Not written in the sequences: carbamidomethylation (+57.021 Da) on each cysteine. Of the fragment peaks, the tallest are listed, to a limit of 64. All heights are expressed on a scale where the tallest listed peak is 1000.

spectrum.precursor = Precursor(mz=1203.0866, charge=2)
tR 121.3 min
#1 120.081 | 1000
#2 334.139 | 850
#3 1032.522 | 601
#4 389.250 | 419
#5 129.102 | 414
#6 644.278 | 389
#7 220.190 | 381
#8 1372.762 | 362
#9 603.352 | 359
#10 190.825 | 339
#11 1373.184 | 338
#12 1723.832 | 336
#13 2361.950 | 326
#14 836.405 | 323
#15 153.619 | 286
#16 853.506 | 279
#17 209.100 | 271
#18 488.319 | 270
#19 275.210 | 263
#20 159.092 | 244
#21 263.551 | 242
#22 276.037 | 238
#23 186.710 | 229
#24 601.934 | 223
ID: ADFVNNWWNLINWEDVNKK
Certainty: 90%
Molecular formula: C112H157N29O31; Theoretical neutral mass: 2404.1600 Da; Share of listed intensity explained: 54%; Cleavages seen: 6 of 18; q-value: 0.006; Order not fixed by the main ion series: A1-F3, V4-I11, N12-E14
Annotated peaks:
#1 120.081 | 1000 <Imm-F>
#2 334.139 | 850 <b3>
#3 1032.522 | 601 <y8>
#4 389.250 | 419 <y3>
#5 129.102 | 414 <y1-H2O>
#6 644.278 | 389 <b6-NH3>
#7 220.190 | 381 <?>
#8 1372.762 | 362 <?>
#9 603.352 | 359 <y5>
#10 190.825 | 339 <?>
#11 1373.184 | 338 <?>
#12 1723.832 | 336 <?>
#13 2361.950 | 326 <?>
#14 836.405 | 323 <?>
#15 153.619 | 286 <?>
#16 853.506 | 279 <?>
#17 209.100 | 271 <?>
#18 488.319 | 270 <y4>
#19 275.210 | 263 <y2>
#20 159.092 | 244 <Imm-W>
#21 263.551 | 242 <?>
#22 276.037 | 238 <?>
#23 186.710 | 229 <?>
#24 601.934 | 223 <?>

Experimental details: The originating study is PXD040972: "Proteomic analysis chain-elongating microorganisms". Sample details: organism: Clostridium kluyveri-dominated enrichment culture; material: cell pellet; medium: mineral medium. Proteolysis was carried out with trypsin. The mass spectrometer used was Q Exactive, with HCD as the fragmentation method.